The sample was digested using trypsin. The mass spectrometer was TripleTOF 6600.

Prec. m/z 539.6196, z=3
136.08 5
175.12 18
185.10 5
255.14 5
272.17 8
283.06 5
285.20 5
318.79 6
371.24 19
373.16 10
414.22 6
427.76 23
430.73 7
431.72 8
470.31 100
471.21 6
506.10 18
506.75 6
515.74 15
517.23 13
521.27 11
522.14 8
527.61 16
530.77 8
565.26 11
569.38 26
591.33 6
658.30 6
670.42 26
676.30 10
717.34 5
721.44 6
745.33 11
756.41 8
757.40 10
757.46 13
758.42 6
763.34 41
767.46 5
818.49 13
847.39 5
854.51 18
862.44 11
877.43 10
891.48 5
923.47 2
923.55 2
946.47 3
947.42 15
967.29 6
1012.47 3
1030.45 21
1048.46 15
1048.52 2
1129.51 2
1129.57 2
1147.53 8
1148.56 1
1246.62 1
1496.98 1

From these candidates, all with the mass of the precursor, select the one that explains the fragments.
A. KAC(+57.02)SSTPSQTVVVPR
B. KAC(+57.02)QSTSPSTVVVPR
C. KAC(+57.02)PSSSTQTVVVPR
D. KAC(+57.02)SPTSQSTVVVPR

Selected: B, KAC(+57.02)QSTSPSTVVVPR. Matched ions (b and y): 11 for A, 16 for B, 11 for C and 12 for D.

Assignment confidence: firm
What each peak is: [(175.12, "y1"), (272.17, "y2"), (371.24, "y3"), (470.31, "y4"), (569.38, "y5"), (285.20, "y5(2+)"), (670.42, "y6"), (757.46, "y7"), (854.51, "y8"), (427.76, "y8(2+)"), (676.30, "b6"), (763.34, "b7"), (947.42, "b9"), (1048.46, "b10"), (1147.53, "b11"), (1246.62, "b12"), (923.55, "y9-18"), (471.21, "b4-17"), (658.30, "b6-18"), (745.33, "b7-18"), (373.16, "b7-18(2+)"), (1030.45, "b10-18"), (515.74, "b10-18(2+)"), (1129.51, "b11-18"), (565.26, "b11-18(2+)")]